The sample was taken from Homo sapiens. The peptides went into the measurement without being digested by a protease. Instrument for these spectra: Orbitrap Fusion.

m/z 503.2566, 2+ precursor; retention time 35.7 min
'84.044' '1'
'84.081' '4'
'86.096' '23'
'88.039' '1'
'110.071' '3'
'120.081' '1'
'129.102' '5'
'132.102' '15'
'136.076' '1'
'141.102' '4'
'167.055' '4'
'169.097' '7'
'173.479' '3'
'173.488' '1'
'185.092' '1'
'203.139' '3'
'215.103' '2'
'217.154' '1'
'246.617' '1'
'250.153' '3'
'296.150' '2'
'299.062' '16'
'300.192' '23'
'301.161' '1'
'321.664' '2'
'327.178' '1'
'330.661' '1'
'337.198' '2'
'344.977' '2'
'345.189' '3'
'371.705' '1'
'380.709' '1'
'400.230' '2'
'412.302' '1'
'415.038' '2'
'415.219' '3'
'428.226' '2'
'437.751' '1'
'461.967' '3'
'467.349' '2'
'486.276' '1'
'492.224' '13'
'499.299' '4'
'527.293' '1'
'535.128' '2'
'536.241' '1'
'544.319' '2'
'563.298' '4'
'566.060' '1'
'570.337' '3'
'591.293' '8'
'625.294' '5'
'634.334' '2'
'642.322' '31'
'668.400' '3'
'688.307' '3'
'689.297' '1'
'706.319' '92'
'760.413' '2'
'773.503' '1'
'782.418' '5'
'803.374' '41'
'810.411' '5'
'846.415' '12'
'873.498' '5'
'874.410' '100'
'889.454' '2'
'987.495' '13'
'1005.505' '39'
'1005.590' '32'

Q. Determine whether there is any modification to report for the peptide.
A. Yes, the peptide has oxidation on M4.

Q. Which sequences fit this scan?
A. RSTM(+15.99)VDPAI (99%)

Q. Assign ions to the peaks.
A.
ion	m/z
imm(L/I)	86.096
imm(D)	88.039
y1	132.102
int. PA-CO	141.102
int. PA	169.097
y2	203.139
int. VD	215.103
b4++	246.617
b5++	296.150
y3	300.192
b3-H2O	327.178
b3	345.189
y4	415.219
b4-CH4SO	428.226
b4	492.224
b5-CH4SO	527.293
a5	563.298
b5	591.293
b6-CH4SO	642.322
b6-H2O	688.307
b6-NH3	689.297
b6	706.319
b7	803.374
b8-CH4SO	810.411
a8	846.415
b8	874.410
prec	1005.505